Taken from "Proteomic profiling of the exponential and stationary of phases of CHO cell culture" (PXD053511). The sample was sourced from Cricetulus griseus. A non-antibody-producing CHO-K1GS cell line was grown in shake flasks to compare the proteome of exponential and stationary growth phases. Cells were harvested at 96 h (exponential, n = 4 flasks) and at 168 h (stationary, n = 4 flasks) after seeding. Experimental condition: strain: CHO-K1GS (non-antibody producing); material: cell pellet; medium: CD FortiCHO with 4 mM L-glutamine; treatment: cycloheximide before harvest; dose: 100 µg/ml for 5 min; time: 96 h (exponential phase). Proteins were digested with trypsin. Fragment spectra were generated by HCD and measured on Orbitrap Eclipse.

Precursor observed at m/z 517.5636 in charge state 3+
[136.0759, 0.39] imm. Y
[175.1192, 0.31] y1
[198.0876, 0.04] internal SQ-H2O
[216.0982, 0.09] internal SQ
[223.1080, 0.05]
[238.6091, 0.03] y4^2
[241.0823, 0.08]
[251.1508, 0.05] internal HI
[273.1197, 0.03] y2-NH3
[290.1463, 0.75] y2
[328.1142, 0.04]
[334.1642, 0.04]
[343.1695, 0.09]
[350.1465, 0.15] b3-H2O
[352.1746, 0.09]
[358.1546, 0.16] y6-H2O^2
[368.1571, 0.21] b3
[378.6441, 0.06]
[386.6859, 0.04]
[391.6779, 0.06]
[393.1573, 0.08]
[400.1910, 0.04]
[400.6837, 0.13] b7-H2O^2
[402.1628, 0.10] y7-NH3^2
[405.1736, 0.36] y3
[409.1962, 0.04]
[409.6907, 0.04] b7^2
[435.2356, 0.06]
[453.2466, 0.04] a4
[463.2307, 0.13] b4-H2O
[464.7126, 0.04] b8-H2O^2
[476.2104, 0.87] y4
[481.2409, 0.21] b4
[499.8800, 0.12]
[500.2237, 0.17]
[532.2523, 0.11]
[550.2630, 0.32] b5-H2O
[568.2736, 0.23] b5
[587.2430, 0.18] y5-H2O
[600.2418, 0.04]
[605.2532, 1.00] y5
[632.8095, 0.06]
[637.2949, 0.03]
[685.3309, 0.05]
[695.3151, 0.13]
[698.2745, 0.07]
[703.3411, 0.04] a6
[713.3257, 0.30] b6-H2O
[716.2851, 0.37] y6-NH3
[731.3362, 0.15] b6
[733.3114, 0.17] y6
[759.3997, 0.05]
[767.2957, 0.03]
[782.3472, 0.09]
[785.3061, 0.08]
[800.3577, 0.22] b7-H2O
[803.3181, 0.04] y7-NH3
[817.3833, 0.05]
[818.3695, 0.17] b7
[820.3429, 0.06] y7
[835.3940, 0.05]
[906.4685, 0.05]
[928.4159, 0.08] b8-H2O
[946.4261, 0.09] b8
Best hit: ETHISYSQEADDR
Probability correct: 99%
Not ruled out: none
Theoretical neutral mass: 1549.6645 Da; Precursor error: +2.9 ppm; Intensity explained: 79%; Bonds covered: 10 of 12; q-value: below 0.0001; Protein's organism: Cricetulus griseus; Measured neutral mass: 1549.669 Da; Order taken from the database: E1-H3